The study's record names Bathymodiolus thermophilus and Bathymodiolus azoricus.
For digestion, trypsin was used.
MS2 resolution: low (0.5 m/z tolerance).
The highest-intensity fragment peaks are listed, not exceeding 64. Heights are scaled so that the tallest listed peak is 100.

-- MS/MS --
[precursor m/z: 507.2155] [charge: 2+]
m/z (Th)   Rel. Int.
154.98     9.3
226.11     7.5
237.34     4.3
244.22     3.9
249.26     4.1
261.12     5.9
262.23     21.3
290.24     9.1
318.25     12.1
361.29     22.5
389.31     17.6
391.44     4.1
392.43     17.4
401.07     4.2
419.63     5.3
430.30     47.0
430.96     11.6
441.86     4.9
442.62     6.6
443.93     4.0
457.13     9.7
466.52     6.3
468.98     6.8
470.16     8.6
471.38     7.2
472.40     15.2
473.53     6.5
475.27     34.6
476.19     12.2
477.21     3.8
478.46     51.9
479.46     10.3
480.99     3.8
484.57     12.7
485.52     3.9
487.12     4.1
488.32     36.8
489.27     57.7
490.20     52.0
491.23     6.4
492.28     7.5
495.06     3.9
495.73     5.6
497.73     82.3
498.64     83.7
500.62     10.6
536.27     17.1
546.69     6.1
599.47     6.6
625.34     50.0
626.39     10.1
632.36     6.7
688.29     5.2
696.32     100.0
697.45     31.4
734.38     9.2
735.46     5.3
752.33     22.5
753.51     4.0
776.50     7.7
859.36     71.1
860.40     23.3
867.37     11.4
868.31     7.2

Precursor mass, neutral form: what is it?
That works out to 1012.416 Da: (m/z − 1.00728) × 2.

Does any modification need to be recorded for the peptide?
Yes. The peptide carries the following: oxidation on M5.

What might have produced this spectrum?
GPYAM[Oxidation]SEDK
ID confidence: secure

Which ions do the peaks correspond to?
m/z 244.22: y2-H2O
m/z 262.23: y2
m/z 290.24: a3
m/z 318.25: b3
m/z 361.29: a4
m/z 389.31: b4
m/z 430.30: y7(2+)
m/z 478.46: y4
m/z 479.46: y4 isotope
m/z 498.64: parent-H2O(2+)
m/z 536.27: b5
m/z 625.34: y5
m/z 626.39: y5 isotope
m/z 696.32: y6
m/z 697.45: y6 isotope
m/z 734.38: b7-H2O
m/z 735.46: b7-H2O isotope
m/z 752.33: b7
m/z 753.51: b7 isotope
m/z 859.36: y7
m/z 860.40: y7 isotope
m/z 867.37: b8
m/z 868.31: b8 isotope

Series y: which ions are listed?
y2, y4, y5, y6 and y7.